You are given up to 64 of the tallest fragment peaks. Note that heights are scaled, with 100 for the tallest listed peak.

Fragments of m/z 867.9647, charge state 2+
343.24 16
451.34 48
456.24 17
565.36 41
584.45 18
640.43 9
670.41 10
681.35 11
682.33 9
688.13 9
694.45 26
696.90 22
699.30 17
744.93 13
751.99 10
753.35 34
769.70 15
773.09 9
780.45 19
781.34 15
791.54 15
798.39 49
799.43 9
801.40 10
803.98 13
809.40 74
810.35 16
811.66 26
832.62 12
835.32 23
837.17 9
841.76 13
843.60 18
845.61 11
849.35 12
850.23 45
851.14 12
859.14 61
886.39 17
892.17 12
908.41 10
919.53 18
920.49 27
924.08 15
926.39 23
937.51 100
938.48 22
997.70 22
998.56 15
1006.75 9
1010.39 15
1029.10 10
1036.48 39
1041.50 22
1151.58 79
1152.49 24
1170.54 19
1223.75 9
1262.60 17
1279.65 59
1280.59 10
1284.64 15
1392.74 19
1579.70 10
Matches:
1) TQLLQDVQDENK(+304.21) (99%)
Modifications: a TMTpro tag on K12 | Formula: C67[13C]7H124N18[15N]2O27 | Calculated monoisotopic mass: 1733.9120 Da | Error: +1.6 ppm | Explained intensity: 68% | Bonds covered: 10 of 11 | Observed mass: 1733.915 Da | Residues the ladder does not order: T1-Q2
Assignments:
* 343.24 = b3
* 451.34 = y1
* 456.24 = b4
* 565.36 = y2
* 584.45 = b5
* 640.43 = y8²⁺
* 681.35 = b6-H2O
* 694.45 = y3
* 696.90 = y9²⁺
* 699.30 = b6
* 753.35 = y10²⁺
* 780.45 = b7-H2O
* 798.39 = b7
* 799.43 = b7 13C
* 809.40 = y4
* 810.35 = y4 13C
* 859.14 = precursor-H2O²⁺
* 908.41 = b8-H2O
* 920.49 = y5-NH3
* 926.39 = b8
* 937.51 = y5
* 938.48 = y5 13C
* 1036.48 = y6
* 1041.50 = b9
* 1151.58 = y7
* 1152.49 = y7 13C
* 1170.54 = b10
* 1262.60 = y8-NH3
* 1279.65 = y8
* 1280.59 = y8 13C
* 1284.64 = b11
* 1392.74 = y9

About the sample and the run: Species: Homo sapiens. The protease used was trypsin. Spectra from Orbitrap Fusion Lumos, fragmentation method CID. Fragment m/z values are accurate only to about 0.5.